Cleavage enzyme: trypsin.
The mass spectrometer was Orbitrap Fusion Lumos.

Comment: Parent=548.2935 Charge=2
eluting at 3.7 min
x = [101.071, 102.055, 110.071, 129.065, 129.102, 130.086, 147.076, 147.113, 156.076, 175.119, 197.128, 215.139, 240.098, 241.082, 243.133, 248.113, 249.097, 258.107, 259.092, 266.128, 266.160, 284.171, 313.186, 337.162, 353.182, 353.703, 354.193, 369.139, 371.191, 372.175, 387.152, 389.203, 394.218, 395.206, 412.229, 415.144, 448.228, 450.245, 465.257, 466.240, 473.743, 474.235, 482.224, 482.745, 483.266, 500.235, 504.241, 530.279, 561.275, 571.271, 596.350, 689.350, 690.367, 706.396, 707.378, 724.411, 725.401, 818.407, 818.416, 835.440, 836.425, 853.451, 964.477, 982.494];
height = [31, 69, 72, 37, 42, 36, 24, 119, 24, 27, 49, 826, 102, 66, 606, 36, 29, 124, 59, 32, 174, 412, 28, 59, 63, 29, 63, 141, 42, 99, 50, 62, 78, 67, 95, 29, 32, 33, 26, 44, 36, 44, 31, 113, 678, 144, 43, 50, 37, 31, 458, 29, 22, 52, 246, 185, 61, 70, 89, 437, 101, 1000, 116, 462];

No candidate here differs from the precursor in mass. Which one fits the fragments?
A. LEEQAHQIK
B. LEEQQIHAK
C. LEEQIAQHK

(C)

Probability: 0.99
Annotation: 853.451 -> y7 | 215.139 -> a2 | 483.266 -> y4 | 243.133 -> b2 | 982.494 -> y8 | 596.350 -> y5 | 835.440 -> y7-H2O | 284.171 -> y2 | 707.378 -> y6-NH3 | 724.411 -> y6 | 266.160 -> y2-H2O | 500.235 -> b4 | 369.139 -> int. EEQ-H2O | 258.107 -> int. EQ | 147.113 -> y1 | 964.477 -> y8-H2O | 482.745 -> y8-H2O²⁺ | 240.098 -> int. EQ-H2O | 836.425 -> y7-NH3 | 372.175 -> b3 | 412.229 -> y3 | 394.218 -> y3-H2O | 110.071 -> immonium H | 102.055 -> immonium E | 395.206 -> y3-NH3 | 241.082 -> int. EE-H2O | 354.193 -> y6-NH3²⁺ | 353.182 -> int. EQI-H2O | 337.162 -> int. AQH | 259.092 -> int. EE | 387.152 -> int. EEQ | 466.240 -> y4-NH3 | 129.102 -> y1-H2O | 371.191 -> int. EQI | 130.086 -> y1-NH3 | 450.245 -> int. IAQH | 101.071 -> immonium Q | 482.224 -> b4-H2O | 313.186 -> int. QIA | 465.257 -> y4-H2O